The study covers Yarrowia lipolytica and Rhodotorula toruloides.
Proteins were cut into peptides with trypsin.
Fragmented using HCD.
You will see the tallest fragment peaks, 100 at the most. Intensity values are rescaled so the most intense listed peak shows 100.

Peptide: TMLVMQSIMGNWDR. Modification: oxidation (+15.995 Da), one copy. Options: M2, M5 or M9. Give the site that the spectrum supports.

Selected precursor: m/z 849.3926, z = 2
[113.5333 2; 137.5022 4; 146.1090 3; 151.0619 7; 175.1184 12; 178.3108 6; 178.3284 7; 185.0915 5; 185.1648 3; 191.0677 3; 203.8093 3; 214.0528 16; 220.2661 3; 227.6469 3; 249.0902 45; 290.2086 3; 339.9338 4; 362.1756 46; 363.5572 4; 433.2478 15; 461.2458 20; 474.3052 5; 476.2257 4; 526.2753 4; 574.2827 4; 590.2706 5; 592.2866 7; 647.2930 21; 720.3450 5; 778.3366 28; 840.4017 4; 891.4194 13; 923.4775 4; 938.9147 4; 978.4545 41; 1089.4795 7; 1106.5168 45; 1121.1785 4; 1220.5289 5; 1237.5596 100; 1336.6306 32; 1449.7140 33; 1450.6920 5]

Judged by b2 at 249.0902, b3 at 362.1756 and y10 at 1237.5596, the fit is to M2 and not to M5. Modification at M2 explains b2 at 249.0902, b3 at 362.1756 and y10 at 1237.5596; modification at M9 does not. It sits on M2: TM[+15.9949]LVMQSIMGNWDR.

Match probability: 99%
Ions assigned:
y1 175.1184
b2-CH4SO 185.0915
b2 249.0902
b3 362.1756
a4 433.2478
b4 461.2458
y3 476.2257
b5-H2O 574.2827
y4 590.2706
b5 592.2866
y5 647.2930
b6 720.3450
y6 778.3366
prec-H2O++ 840.4017
y7 891.4194
y8 978.4545
y9-NH3 1089.4795
y9 1106.5168
y10-NH3 1220.5289
y10 1237.5596
y11 1336.6306
y12 1449.7140